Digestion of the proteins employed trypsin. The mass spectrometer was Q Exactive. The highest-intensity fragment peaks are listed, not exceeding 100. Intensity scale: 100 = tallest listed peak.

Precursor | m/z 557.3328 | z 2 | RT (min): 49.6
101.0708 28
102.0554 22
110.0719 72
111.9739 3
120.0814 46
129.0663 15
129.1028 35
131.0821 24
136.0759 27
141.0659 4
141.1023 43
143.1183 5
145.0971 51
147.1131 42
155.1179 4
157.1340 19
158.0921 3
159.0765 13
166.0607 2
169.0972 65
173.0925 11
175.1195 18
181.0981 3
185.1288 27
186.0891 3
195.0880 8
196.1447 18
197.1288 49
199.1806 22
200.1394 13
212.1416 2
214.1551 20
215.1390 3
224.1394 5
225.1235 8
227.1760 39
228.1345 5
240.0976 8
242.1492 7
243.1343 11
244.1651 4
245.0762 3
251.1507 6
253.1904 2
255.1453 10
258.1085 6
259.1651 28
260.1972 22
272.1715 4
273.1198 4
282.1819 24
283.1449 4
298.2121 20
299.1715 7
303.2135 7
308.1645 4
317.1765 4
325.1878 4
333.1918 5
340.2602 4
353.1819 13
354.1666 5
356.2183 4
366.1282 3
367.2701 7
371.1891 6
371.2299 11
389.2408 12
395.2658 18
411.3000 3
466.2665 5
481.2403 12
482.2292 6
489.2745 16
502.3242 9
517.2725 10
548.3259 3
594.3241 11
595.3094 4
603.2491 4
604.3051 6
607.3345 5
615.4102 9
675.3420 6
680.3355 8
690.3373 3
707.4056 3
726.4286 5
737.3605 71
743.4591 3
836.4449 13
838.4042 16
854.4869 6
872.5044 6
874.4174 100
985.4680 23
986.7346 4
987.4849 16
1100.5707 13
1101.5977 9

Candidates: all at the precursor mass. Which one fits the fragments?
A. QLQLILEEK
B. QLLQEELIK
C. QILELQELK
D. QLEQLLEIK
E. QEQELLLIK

Best fit: D
Match counts for b and y ions: 3 for A, 5 for B, 5 for C, 9 for D and 3 for E.

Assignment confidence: 99%
Peak labels: 147.11 y1+; 129.10 y1-H2O+; 101.07 a1+; 260.20 y2+; 102.06 immonium E; 214.16 a2+; 353.18 b3-H2O+; 836.44 b7-H2O+; 389.24 y3+; 481.24 b4-H2O+; 594.32 b5-H2O+; 371.23 y3-H2O+; 615.41 y5+; 502.32 y4+; 225.12 b2-NH3+; 242.15 b2+; 371.19 b3+; 482.23 b4-NH3+; 854.49 y7-H2O+; 872.50 y7+; 354.17 b3-NH3+; 224.14 b2-H2O+; 726.43 y6-NH3+; 595.31 b5-NH3+; 707.41 b6-H2O+; 743.46 y6+; 548.33 precursor-H2O++
Probable second peptide in the scan: TAPAILLIHGYTGSPR [z=3] - 173.09 b2+; 175.12 y1+; 272.17 y2+; 517.27 y5+; 680.34 y6+; 737.36 y7+; 874.42 y8+